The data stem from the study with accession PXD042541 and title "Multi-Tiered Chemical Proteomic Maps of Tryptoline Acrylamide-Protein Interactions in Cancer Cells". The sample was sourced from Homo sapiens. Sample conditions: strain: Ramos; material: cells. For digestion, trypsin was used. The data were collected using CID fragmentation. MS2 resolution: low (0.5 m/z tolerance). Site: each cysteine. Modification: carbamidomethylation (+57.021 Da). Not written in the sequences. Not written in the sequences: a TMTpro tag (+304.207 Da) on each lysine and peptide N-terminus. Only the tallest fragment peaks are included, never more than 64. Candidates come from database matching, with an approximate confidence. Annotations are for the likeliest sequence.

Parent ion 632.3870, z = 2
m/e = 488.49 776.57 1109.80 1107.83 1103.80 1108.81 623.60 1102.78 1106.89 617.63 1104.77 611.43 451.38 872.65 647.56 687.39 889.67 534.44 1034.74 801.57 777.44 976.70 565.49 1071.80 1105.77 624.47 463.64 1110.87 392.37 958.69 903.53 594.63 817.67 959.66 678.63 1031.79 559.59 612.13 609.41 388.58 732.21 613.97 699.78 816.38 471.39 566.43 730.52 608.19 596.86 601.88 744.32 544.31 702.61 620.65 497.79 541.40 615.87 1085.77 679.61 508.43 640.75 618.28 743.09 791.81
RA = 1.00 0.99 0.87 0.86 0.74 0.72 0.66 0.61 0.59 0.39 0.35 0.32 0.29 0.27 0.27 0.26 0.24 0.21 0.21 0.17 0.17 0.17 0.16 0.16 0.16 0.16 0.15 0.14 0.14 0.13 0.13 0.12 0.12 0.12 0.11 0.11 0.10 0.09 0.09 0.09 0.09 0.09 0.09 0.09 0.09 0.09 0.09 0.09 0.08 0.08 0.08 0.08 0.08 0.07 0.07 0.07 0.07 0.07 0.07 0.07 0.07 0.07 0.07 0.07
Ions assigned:
ion	m/z
y4	488.49
y5 +E	617.63
y6 +L	730.52
y7 +A	801.57
y8 +A	872.65
b1 +S	392.37
b3 +AA	534.44
b4 +L	647.56
b5 +E	776.57
b6 +I	889.67
b7 +S	976.70
y4-NH3	471.39
b7-H2O	958.69
b8-H2O	1071.80
precursor-H2O^2+	623.60
b5 iso1	777.44
Proposed peptide: SAALEISLR
Match probability: 99%
Mods: only the fixed ones | Chemical formula: C49[13C]7H99N13[15N]2O17 | Precursor error: +6.0 ppm | Matched intensity: 35% | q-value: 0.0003 | Taxon: Homo sapiens | Measured neutral mass: 1262.759 Da | Order not shown by the fragments: L8-R9